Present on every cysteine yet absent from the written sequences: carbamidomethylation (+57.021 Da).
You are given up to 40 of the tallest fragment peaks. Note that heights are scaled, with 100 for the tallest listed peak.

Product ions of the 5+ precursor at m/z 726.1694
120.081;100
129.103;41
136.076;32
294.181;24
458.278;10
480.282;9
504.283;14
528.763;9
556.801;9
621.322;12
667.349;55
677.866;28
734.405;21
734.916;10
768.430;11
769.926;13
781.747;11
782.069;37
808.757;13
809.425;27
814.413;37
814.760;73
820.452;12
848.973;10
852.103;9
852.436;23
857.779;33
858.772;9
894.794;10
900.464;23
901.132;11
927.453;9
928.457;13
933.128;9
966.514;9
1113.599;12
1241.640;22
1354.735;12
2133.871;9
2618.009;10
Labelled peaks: 120.081 immonium F | 129.103 y1-H2O | 136.076 immonium Y | 294.181 y2 | 480.282 y4 | 504.283 b4 | 528.763 b8 2+ | 556.801 y9 2+ | 621.322 y10 2+ | 667.349 b5 | 677.866 y11 2+ | 734.405 y12 2+ | 769.926 y13 2+ | 781.747 y20 3+ | 814.413 b6 | 814.760 y21 3+ | 820.452 y14 2+ | 848.973 y15 2+ | 857.779 y22 3+ | 900.464 y23 3+ | 928.457 b7 | 1241.640 y10 | 1354.735 y11
Sequences that fit:
  KLFDYFNQEVFRDNNGTALLEFDKELSVFK - confident
PTMs: none
Precursor error: +0.4 ppm
Cleavages seen: 16 of 29
Species: Homo sapiens
Observed mass: 3625.811 Da
Residues the ladder does not order: K1-D4, F11-N15, F22-L26, S27-V28, F29-K30

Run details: The sample derives from Homo sapiens. Peptides were produced with trypsin as the protease. Fragmentation was carried out by HCD.